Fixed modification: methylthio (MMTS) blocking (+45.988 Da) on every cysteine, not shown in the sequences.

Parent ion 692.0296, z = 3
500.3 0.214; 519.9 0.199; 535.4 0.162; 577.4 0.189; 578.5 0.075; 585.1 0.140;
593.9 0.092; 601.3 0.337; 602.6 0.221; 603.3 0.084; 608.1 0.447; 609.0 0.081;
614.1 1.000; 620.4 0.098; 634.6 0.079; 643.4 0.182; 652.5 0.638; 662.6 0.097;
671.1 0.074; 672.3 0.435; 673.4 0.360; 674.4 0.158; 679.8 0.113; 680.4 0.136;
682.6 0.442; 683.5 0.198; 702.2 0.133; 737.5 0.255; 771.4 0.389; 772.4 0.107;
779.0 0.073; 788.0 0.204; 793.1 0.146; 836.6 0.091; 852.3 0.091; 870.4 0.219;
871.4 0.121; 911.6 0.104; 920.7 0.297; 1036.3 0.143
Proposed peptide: FSPASPHSPQPAVVATPEVR 90%
Elemental formula: C93H144N26O28
Theoretical neutral mass: 2073.0643 Da
Matched intensity: 56%
Bond coverage: 8 of 19
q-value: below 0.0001
Taxon: Bemisia tabaci
Neutral mass: 2073.067 Da
Order not fixed by the main ion series: F1-S2, P3-S5, P6-Q10, P11-A12, P17-R20
Peak annotations:
500.3 0.214 "y4"; 519.9 0.199 "y10^2"; 535.4 0.162 "?"; 577.4 0.189 "?"; 578.5 0.075 "?"; 585.1 0.140 "?";
593.9 0.092 "b12-18^2"; 601.3 0.337 "y5"; 602.6 0.221 "?"; 603.3 0.084 "?"; 608.1 0.447 "?"; 609.0 0.081 "?";
614.1 1.000 "y18^3"; 620.4 0.098 "?"; 634.6 0.079 "?"; 643.4 0.182 "?"; 652.5 0.638 "b13^2"; 662.6 0.097 "?";
671.1 0.074 "?"; 672.3 0.435 "y6"; 673.4 0.360 "?"; 674.4 0.158 "?"; 679.8 0.113 "?"; 680.4 0.136 "?";
682.6 0.442 "?"; 683.5 0.198 "?"; 702.2 0.133 "?"; 737.5 0.255 "b15^2"; 771.4 0.389 "y7"; 772.4 0.107 "y7 iso1";
779.0 0.073 "b16-18^2"; 788.0 0.204 "b16^2"; 793.1 0.146 "y15^2"; 836.6 0.091 "y16^2 or b17^2"; 852.3 0.091 "?"; 870.4 0.219 "y8";
871.4 0.121 "y8 iso1"; 911.6 0.104 "?"; 920.7 0.297 "y18^2"; 1036.3 0.143 "?"

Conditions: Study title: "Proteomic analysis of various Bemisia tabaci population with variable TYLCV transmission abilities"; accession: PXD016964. The sample originates from Bemisia tabaci. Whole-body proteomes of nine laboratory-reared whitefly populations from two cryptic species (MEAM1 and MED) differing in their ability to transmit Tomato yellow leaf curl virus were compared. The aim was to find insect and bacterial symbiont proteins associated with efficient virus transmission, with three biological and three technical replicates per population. The sample: material: whole adult insects; medium: cotton seedlings. Digest: trypsin. Data acquired on LTQ Orbitrap Velos. Expect fragment mass errors of up to 0.5 m/z.